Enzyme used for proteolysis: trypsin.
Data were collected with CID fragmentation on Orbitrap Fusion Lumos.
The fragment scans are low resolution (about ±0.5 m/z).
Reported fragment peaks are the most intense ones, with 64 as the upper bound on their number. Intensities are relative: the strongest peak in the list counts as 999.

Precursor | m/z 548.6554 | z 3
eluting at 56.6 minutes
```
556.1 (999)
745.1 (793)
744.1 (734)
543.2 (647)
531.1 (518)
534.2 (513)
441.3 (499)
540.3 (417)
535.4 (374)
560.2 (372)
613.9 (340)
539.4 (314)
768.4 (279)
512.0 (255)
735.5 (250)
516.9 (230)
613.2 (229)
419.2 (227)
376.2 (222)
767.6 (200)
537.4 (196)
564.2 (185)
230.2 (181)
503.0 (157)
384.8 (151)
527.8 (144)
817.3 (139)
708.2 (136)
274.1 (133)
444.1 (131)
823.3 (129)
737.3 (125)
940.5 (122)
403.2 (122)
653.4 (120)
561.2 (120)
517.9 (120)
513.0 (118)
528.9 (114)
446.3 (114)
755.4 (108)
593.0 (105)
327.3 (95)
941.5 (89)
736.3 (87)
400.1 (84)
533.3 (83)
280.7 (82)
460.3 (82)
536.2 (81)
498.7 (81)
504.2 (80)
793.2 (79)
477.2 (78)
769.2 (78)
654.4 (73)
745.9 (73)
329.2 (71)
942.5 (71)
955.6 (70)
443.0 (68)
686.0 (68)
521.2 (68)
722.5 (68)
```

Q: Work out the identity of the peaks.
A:
m/z 376.2: y1+
m/z 419.2: b3+
m/z 446.3: b5++
m/z 527.8: b6++
m/z 534.2: b4+
m/z 556.1: y5++
m/z 613.2: y6++
m/z 744.1: y8++

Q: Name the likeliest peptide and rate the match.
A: RFDDK[+229.1629]YTLK[+229.1629] (high)

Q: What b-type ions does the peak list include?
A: b3, b4, b5 and b6.